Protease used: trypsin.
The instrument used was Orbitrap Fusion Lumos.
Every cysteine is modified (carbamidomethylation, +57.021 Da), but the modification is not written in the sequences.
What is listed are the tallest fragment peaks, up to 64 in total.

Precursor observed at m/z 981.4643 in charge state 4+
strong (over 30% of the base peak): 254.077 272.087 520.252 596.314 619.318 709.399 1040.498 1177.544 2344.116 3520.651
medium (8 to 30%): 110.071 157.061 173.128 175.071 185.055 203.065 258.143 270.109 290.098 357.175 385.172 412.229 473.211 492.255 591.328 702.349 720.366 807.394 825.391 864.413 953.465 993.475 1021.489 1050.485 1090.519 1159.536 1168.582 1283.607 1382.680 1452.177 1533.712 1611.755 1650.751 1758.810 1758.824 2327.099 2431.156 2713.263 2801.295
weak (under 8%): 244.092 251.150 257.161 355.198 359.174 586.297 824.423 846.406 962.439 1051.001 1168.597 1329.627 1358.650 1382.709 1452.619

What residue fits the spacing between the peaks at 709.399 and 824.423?
A residue mass of 115.027, that of aspartate (D), matches the observed gap of 115.024.

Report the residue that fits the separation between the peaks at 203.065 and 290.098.
Delta = 87.033; match: serine (S) (residue mass 87.032).

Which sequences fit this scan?
DSSLPGDLHVTSGPESPFNNIFNDVDKSEDLPSHQK (99%)

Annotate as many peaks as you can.
b3-18 at 272.087, y5 at 596.314, y32 at 3520.651, internal PGDLHV at 619.318, internal PGDLH at 520.252, y6 at 709.399, y20 at 2344.116, y9 at 1040.498, y15 at 1758.824, b3 at 290.098, y14 at 1611.755, y11 at 1283.607, b4-18 at 385.172, b2-18 at 185.055, y21 at 2431.156, a2 at 175.071, internal PFNN at 473.211, y7-17 at 807.394, imm. H at 110.071, y25 at 2801.295, internal PGD at 270.109, y3 at 412.229, b2 at 203.065, y20-17 at 2327.099, b10 at 1021.489, y17(2+) at 993.475, y2-17 at 258.143, y12 at 1382.680, y8 at 953.465, y7 at 824.423, y10 at 1168.597, y2-18 at 257.161, internal PFNNI at 586.297, y6(2+) at 355.198, internal LH at 251.150

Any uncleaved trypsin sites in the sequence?
1 missed: after K27.